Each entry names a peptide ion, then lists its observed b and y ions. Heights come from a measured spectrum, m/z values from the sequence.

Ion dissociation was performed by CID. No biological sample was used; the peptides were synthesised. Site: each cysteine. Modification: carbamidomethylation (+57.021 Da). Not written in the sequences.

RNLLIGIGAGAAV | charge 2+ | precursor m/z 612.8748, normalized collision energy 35
189.123	30	y2
271.151	20	b2
317.182	30	y4
384.235	20	b3
388.219	20	y5
419.269	10	b8^2
445.241	330	y6
454.787	40	b9^2
483.298	180	b10^2
497.319	420	b4
518.817	679	b11^2
554.335	999	b12^2
558.325	30	y7
667.425	40	b6
728.430	130	y9
780.509	699	b7
837.531	60	b8
841.514	30	y10
908.568	140	b9
954.598	10	y11
965.589	50	b10
1036.626	190	b11
1107.663	20	b12

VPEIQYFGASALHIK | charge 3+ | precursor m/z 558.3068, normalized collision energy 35
197.128	27	b2
260.197	54	y2
326.171	27	b3
334.708	135	y6^2
370.227	81	y7^2
397.256	81	y3
398.737	189	y8^2
439.255	108	b4
472.272	162	y9^2
510.340	216	y4
567.314	108	b5
581.377	189	y5
617.833	54	y11^2
668.409	486	y6
674.375	162	y12^2
707.362	189	b13^2
730.377	540	b6
739.446	783	y7
763.904	81	b14^2
787.422	999	y14^2
796.468	513	y8
877.445	108	b7
934.467	216	b8
943.536	54	y9
1005.504	81	b9

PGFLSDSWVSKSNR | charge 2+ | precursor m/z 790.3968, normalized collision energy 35
289.162	40	y2
302.150	260	b3
376.194	200	y3
415.234	120	b4
482.254	50	y8^2
502.266	100	b5
504.289	170	y4
539.767	30	y9^2
583.283	70	y10^2
591.321	689	y5
602.803	30	b11^2
617.293	500	b6
639.826	160	y11^2
646.320	40	b12^2
690.389	410	y6
703.341	20	b13^2
704.325	110	b7
713.360	410	y12^2
741.870	210	y13^2
876.469	230	y7
890.404	60	b8
963.501	999	y8
989.473	180	b9
1076.505	40	b10
1078.528	360	y9
1165.560	679	y10
1204.600	140	b11
1278.644	140	y11
1291.632	30	b12
1405.675	50	b13
1425.712	40	y12

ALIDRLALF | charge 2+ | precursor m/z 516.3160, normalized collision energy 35
166.086	320	y1
185.128	140	b2
279.170	480	y2
298.213	50	b3
350.207	40	y3
377.235	150	b7^2
413.239	20	b4
424.255	250	y7^2
433.777	490	b8^2
463.292	50	y4
480.797	30	y8^2
569.341	80	b5
619.393	30	y5
682.425	190	b6
734.420	200	y6
753.462	979	b7
847.504	420	y7
866.546	999	b8

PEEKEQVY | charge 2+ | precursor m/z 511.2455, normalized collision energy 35
182.081	130	y1
227.103	150	b2
281.150	80	y2
307.145	80	b5^2
356.145	130	b3
371.174	30	b6^2
398.198	130	y6^2
409.208	20	y3
420.709	999	b7^2
484.240	70	b4
613.283	50	b5
666.346	60	y5
741.341	140	b6
795.388	280	y6
840.410	220	b7
924.431	90	y7

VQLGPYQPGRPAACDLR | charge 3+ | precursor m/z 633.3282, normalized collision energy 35
228.134	90	b2
288.203	60	y2
341.218	50	b3
398.240	20	b4
548.799	10	b10^2
556.785	80	y10^2
620.814	10	y11^2
750.872	180	y13^2
779.383	519	y14^2
786.414	20	b7
802.388	10	y7
805.891	70	b15^2
835.925	999	y15^2

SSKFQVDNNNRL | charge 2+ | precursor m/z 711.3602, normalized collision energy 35
288.203	30	y2
303.166	90	b3
396.698	30	b7^2
402.246	100	y3
422.717	20	y7^2
450.235	310	b4
486.746	10	y8^2
516.289	140	y4
560.281	100	y9^2
567.762	40	b10^2
578.293	160	b5
624.328	909	y10^2
630.332	939	y5
645.813	470	b11^2
667.844	130	y11^2
677.362	360	b6
745.359	999	y6
792.389	500	b7
844.427	839	y7
906.432	50	b8
972.486	919	y8
1020.474	30	b9
1119.554	959	y9
1134.517	30	b10